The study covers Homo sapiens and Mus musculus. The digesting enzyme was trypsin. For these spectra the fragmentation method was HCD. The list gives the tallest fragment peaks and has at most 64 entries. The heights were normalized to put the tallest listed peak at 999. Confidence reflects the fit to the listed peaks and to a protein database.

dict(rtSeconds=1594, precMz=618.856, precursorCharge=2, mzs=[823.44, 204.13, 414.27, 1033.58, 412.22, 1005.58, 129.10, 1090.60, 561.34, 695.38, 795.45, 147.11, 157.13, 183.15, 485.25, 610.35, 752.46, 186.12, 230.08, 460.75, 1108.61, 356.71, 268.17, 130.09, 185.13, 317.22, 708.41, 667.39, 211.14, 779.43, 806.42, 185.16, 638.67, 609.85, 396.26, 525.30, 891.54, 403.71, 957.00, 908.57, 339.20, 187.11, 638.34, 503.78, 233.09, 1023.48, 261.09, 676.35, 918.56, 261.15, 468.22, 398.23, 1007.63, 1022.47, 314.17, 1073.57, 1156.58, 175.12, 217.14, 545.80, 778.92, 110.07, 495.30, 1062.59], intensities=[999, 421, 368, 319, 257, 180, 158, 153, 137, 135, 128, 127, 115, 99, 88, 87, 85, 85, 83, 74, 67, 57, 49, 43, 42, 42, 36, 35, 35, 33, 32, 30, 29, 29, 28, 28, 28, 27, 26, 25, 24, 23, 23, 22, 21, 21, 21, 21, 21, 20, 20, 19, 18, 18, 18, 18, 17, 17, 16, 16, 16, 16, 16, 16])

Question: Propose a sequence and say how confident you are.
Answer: DNVRPLQPLGK, high

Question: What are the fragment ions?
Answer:
823.44,b7
204.13,y2
414.27,y4
1033.58,b9
412.22,b7^2
1005.58,a9
129.10,y1-H2O
1090.60,b10
561.34,y10^2
695.38,b6
795.45,a7
147.11,y1
183.15,internal PL-CO
485.25,b4
610.35,parent-NH3^2
752.46,y7
186.12,y2-H2O
230.08,b2
460.75,b8^2
268.17,internal PLG
130.09,y1-NH3
317.22,y3
667.39,a6
211.14,internal PL
806.42,b7-NH3
609.85,parent-H2O^2
396.26,y4-H2O
525.30,y5-NH3
891.54,y8-NH3
403.71,b7-NH3^2
908.57,y8
339.20,internal PLQ
187.11,y2-NH3
468.22,b4-NH3
1007.63,y9
1073.57,b10-NH3
545.80,b10^2
495.30,internal RPLQ

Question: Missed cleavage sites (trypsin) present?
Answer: No site was missed.

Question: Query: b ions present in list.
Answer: b2, b4, b6, b7, b8, b9 and b10.

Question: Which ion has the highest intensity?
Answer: The identity of the m/z 823.44 peak is b7: the first 7 residues (DNVRPLQ), charge 1+.